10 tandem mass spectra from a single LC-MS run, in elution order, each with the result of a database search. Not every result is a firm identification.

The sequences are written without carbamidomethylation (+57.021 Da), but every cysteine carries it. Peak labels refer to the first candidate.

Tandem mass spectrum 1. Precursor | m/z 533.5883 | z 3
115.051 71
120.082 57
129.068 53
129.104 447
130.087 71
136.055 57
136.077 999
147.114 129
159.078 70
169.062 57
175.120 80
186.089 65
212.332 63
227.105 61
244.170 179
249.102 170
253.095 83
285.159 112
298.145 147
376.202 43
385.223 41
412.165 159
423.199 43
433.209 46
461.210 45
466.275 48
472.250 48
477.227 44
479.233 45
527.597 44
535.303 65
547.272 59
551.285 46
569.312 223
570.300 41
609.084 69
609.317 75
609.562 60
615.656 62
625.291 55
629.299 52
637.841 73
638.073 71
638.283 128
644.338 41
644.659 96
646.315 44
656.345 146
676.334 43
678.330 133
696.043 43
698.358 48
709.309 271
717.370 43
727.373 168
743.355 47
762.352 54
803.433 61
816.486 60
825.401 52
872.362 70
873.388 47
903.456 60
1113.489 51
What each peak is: 147.114 is y1 +K | 385.223 is y3 +HT | 472.250 is y4 +S | 569.312 is y5 +P | 285.159 is y5++ | 656.345 is y6 +S | 727.373 is y7 +A | 249.102 is b2 +(pyro)-QH | 412.165 is b3 +Y | 709.309 is b6 +PEA | 872.362 is b7 +Y | 129.104 is y1-H2O | 130.087 is y1-NH3 | 551.285 is y5-H2O | 298.145 is int PEA | 423.199 is int PSHT | 461.210 is int YPEA | 136.077 is Imm-Y
Interpretation: (pyro)-QHYPEAYASPSHTK
Reliability: 99%

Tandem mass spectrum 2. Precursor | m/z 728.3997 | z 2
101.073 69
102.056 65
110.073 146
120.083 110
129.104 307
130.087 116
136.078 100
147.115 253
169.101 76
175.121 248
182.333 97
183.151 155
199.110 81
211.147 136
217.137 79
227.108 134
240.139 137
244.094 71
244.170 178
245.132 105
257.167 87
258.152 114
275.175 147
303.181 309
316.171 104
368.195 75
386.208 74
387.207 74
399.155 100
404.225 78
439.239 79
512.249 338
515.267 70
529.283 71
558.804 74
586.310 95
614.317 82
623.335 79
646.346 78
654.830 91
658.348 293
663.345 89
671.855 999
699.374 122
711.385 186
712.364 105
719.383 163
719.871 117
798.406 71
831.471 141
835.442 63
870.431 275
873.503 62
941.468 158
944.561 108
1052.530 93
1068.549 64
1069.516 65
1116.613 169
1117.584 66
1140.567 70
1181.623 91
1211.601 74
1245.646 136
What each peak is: 147.115 is y1 +K | 275.175 is y2 +Q | 404.225 is y3 +E | 646.346 is y5 +EI | 831.471 is y7 +GK | 944.561 is y8 +L | 1116.613 is y10 +GD | 558.804 is y10++ | 1245.646 is y11 +E | 623.335 is y11++ | 671.855 is y12++ +P | 211.147 is b2 +LP | 512.249 is b5 +EGD | 1181.623 is b11 | 129.104 is y1-H2O | 130.087 is y1-NH3 | 257.167 is y2-H2O | 258.152 is y2-NH3 | 386.208 is y3-H2O | 614.317 is y11-H2O++ | 663.345 is y12-NH3++ | 183.151 is a2 | 719.383 is p-H2O++ | 399.155 is int PEGD | 101.073 is Imm-Q | 102.056 is Imm-E
Interpretation: LPEGDLGKEIEQK
Reliability: 99%
Probably mixed in: FPAAQAPDPSETPK, 2+, precursor 728.37. Ions: 244.170 is y2 | 245.132 is b2 | 316.171 is b3 | 387.207 is b4 | 515.267 is b5 | 586.310 is b6 | 658.348 is y6 | 870.431 is y8 | 941.468 is y9 | 1140.567 is y11 | 1211.601 is y12

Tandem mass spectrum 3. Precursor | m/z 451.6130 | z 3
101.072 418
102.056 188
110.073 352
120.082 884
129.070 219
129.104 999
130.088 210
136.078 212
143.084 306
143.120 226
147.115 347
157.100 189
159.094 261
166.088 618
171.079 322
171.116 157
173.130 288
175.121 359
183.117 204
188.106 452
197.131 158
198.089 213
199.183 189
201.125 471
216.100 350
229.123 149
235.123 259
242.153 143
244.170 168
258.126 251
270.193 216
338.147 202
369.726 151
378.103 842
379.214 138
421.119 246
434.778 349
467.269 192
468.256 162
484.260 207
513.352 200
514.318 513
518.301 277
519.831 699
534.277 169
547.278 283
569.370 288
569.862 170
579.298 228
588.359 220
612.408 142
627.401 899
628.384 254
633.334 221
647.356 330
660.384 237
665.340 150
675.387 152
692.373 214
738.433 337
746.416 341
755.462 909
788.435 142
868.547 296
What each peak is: 175.121 is y1 +R | 868.547 is y7 | 434.778 is y7++ | 519.831 is y9++ +GL | 270.193 is y2-H2O | 467.269 is b5-H2O
Interpretation: NLSGLVPIRDLR
Reliability: 45%
Not ruled out: other (55%)

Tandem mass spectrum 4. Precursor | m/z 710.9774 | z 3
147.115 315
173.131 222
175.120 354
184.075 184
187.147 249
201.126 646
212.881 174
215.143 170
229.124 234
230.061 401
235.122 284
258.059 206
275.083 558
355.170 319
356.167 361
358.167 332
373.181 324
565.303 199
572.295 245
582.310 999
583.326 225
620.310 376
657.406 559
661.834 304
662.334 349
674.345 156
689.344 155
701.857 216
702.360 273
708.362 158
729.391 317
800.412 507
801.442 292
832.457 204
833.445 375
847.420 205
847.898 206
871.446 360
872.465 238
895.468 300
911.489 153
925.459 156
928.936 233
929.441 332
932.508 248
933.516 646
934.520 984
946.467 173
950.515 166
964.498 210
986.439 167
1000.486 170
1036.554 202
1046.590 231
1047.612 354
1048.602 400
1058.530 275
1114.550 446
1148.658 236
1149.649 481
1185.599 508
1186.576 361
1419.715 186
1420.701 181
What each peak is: 175.120 is y1 +R | 582.310 is y4 +PFY | 729.391 is y5 +F | 800.412 is y6 +A | 871.446 is y7 +A | 1000.486 is y8 +E | 1114.550 is y9 +N | 1185.599 is y10 +A | 661.834 is y11++ +H | 1419.715 is y12 +P | 275.083 is b2 +CN | 258.059 is b2-NH3 | 662.334 is y11++ M+1
Interpretation: CNYNCPHANEAAFPFYR
Reliability: 90%

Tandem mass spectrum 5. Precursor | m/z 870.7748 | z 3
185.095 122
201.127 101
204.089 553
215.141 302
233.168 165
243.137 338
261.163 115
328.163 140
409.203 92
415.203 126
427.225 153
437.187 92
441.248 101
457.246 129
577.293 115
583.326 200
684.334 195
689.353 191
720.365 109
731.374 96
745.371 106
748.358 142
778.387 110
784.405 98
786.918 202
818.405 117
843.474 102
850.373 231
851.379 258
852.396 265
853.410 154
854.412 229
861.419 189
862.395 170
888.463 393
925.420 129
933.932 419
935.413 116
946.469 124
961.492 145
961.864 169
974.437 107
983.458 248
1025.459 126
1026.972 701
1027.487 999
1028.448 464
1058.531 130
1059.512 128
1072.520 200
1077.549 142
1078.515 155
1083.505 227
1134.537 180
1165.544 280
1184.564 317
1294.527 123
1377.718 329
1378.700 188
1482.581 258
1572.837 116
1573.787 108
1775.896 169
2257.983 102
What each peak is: 583.326 is y5 | 843.474 is y7 +LF | 1377.718 is y12 | 689.353 is y12++ | 818.405 is y14++ +EE | 933.932 is y16++ +CA | 983.458 is y17++ +V | 1026.972 is y18++ +S | 1083.505 is y19++ +L | 1184.564 is y21++ +TT | 243.137 is b2 +LE | 745.371 is y13-NH3++ | 925.420 is y16-NH3++ | 974.437 is y17-H2O++ | 427.225 is b4-H2O | 215.141 is a2
Interpretation: LETTLSVCAEEPDHGQLFTHLGR
Reliability: 90%

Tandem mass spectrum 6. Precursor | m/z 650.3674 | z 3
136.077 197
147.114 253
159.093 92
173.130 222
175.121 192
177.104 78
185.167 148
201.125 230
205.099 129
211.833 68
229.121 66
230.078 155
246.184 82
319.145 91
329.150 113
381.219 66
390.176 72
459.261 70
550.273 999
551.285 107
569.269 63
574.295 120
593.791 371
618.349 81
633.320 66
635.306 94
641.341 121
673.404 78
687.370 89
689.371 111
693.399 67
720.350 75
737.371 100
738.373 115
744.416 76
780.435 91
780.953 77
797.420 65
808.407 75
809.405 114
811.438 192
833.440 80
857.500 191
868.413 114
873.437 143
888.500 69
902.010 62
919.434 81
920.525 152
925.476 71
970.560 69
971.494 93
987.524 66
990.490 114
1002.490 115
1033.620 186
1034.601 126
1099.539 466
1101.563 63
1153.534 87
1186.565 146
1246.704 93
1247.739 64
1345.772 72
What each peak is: 147.114 is y1 +K | 246.184 is y2 +V | 920.525 is y8 | 1033.620 is y9 +L | 1246.704 is y11 +NV | 1345.772 is y12 +V | 673.404 is y12++ | 780.435 is y14++ +DV | 205.099 is b2 +FG | 319.145 is b3 +N | 390.176 is b4 +A | 1099.539 is b11-NH3 | 1186.565 is b12-NH3 | 177.104 is a2
Interpretation: FGNADVVNVLSSHHLIVK
Reliability: 99%

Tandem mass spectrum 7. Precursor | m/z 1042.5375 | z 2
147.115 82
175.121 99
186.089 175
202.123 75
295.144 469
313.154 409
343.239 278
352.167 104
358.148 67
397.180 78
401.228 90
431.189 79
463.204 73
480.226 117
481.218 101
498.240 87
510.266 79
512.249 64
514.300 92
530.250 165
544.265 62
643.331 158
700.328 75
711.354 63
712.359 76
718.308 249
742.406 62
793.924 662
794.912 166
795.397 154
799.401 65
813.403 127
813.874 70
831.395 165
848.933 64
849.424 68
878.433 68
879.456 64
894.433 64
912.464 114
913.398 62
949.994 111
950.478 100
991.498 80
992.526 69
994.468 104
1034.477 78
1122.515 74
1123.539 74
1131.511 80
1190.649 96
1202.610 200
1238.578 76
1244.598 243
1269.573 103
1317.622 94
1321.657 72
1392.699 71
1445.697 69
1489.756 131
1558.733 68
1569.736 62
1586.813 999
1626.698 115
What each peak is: 147.115 is y1 +K | 343.239 is y3 +PV | 1190.649 is y10 | 1392.699 is y12 +SD | 1489.756 is y13 +P | 1586.813 is y14 +P | 793.924 is y14++ | 949.994 is y17++ +PSQ | 186.089 is b2 +AN | 498.240 is b5 +PSQ | 848.933 is y15-H2O++ | 849.424 is y15-NH3++ | 352.167 is b4-H2O | 480.226 is b5-H2O | 295.144 is int PSQ-H2O | 313.154 is int PSQ
Interpretation: ANPSQPPSDLGYTWNIPVK
Reliability: 90%

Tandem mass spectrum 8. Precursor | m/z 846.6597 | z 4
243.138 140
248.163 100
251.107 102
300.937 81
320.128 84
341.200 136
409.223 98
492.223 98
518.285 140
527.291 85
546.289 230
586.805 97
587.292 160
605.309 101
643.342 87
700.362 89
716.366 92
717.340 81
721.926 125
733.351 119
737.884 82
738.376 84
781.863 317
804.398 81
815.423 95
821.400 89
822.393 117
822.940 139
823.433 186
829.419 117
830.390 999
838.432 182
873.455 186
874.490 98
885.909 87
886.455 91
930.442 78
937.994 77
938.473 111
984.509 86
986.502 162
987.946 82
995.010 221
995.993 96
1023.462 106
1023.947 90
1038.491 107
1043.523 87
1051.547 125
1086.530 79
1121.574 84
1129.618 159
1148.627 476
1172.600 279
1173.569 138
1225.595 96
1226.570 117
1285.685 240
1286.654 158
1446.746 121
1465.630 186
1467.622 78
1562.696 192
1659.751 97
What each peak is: 341.200 is y3 +HGK | 527.291 is y5 +SV | 1465.630 is y13 | 1562.696 is y14 +P | 781.863 is y14++ | 1659.751 is y15 +P | 830.390 is y15++ | 987.946 is y18++ +ADE | 1023.462 is y19++ +A | 251.107 is b2 +SY | 822.393 is b8 | 1225.595 is b11 +FQQ | 821.400 is y15-H2O++ | 885.909 is y16-H2O++ | 320.128 is b3-H2O | 605.309 is b6-H2O | 733.351 is b7-H2O | 804.398 is b8-H2O
Interpretation: SYSATIQAFQQIAADEPPPEGCNSFFSVHGK
Reliability: 90%

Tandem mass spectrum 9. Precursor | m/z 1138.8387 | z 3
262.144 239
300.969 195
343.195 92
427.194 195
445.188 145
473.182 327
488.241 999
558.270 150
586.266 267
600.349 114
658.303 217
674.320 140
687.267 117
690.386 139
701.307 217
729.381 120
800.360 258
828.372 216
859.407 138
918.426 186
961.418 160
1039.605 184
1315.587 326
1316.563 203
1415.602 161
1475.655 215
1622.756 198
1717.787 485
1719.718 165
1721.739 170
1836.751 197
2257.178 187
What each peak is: 262.144 is y2 +DK | 488.241 is y4 +PE | 918.426 is y8 | 1315.587 is y11 +PHY | 658.303 is y11++ | 1721.739 is y14 +VFC | 1836.751 is y15 +D | 473.182 is b4 | 586.266 is b5 +I | 701.307 is b6 +D | 800.360 is b7 +V | 961.418 is b16-H2O++ | 445.188 is a4 | 558.270 is a5
Interpretation: GDYHIDVCINDYLDVFCPHYEDSVPEDK
Reliability: 90%

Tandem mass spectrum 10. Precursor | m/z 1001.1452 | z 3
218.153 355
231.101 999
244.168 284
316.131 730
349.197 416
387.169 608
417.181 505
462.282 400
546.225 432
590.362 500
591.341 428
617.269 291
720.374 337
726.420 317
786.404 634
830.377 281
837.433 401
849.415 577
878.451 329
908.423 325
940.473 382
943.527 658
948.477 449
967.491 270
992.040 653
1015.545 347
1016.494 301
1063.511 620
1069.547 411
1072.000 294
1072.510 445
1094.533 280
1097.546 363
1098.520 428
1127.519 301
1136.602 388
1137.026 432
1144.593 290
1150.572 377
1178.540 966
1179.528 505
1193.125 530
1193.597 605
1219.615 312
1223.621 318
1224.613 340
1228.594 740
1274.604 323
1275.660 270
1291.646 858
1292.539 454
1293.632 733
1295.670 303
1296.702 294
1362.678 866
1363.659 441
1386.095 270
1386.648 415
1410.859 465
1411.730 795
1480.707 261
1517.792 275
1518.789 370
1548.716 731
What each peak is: 218.153 is y2 +AK | 349.197 is y3 +M | 462.282 is y4 +L | 720.374 is y6 +EE | 849.415 is y7 +E | 948.477 is y8 +V | 1063.511 is y9 +D | 1178.540 is y10 +D | 1291.646 is y11 +L | 1362.678 is y12 +A | 1548.716 is y13 +W | 1072.000 is y18++ | 1228.594 is y21++ +ALE | 231.101 is b2 +TE | 417.181 is b3 +W | 546.225 is b4 +E | 617.269 is b5 +A | 1274.604 is y11-NH3 | 830.377 is y14-NH3++ | 1127.519 is y19-H2O++ | 1219.615 is y21-H2O++ | 387.169 is int WEA | 1072.510 is y18++ M+1
Interpretation: TEWEALELTDHQWALDDVEEELMAK
Reliability: 99%

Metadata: The sample originates from Homo sapiens. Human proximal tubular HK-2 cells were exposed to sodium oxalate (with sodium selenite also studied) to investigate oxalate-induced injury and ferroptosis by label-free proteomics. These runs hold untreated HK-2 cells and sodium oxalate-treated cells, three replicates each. Conditions of this sample: strain: HK-2; material: cells; treatment: sodium oxalate. The proteins had been digested by trypsin. Acquisition details: instrument Q Exactive, fragmentation HCD.